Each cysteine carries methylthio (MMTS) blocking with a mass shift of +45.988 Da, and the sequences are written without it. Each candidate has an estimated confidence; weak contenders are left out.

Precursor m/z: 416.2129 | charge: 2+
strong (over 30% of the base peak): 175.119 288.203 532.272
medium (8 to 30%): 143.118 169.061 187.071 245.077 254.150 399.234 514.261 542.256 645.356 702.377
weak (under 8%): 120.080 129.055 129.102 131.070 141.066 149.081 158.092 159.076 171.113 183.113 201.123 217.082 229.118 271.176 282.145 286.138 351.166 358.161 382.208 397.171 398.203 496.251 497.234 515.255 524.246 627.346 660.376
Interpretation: EGLDELR - 99%
Elemental formula: C34H58N10O14
Error: -2.6 ppm
Explained intensity: 85%
Bond coverage: 5 of 6
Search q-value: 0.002
Measured neutral mass: 830.411 Da
Explained peaks:
143.118	internal GL-CO
158.092	y1-NH3
159.076	a2
169.061	b2-H2O
171.113	internal GL
175.119	y1
187.071	b2
201.123	internal LD-CO
217.082	internal DE-CO
229.118	internal LD
245.077	internal DE
271.176	y2-NH3
282.145	b3-H2O
286.138	internal GLD
288.203	y2
358.161	internal LDE
397.171	b4-H2O
399.234	y3-H2O
514.261	y4-H2O
532.272	y4
627.346	y5-H2O
645.356	y5
702.377	y6

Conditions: The sample is from Marchantia polymorpha. Digest: trypsin. MS/MS on Orbitrap Exploris 480, fragmentation by HCD.